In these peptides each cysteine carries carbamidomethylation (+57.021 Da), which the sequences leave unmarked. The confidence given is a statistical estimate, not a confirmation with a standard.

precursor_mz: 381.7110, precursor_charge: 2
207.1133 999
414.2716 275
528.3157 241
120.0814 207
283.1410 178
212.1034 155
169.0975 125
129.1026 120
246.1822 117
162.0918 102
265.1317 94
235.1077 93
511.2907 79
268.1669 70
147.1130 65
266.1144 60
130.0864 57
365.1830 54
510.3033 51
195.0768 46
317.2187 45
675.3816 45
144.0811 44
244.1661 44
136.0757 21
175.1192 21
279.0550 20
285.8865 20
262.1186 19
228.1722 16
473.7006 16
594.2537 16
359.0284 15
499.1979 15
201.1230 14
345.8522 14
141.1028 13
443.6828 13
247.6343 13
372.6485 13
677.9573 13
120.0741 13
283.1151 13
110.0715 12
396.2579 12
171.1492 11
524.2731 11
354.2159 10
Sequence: SFNPAVK
Estimated probability: 99%
Not ruled out: none close
Modifications: none | Elemental formula: C35H55N9O10 | Error: +0.3 ppm | Explained intensity: 79% | Protein: FMR1-interacting protein NUFIP1 (NUFIP1, Q9UHK0) | Position in protein: 133-139 | Taxon: Homo sapiens | Observed mass: 761.407 Da | Order not fixed by the main ion series: none
Marked peaks:
120.08  imm(F)
129.10  y1-H2O
130.09  y1-NH3
141.10  int. PA-CO
147.11  y1
169.10  int. PA
207.11  a2
212.10  int. NP
228.17  y2-H2O
235.11  b2
246.18  y2
262.12  int. FN
268.17  int. PAV
283.14  int. NPA
317.22  y3
396.26  y4-H2O
414.27  y4
511.29  y5-NH3
528.32  y5
675.38  y6

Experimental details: Sampled organism(s): Homo sapiens. Digest: trypsin. Fragmentation was carried out by HCD.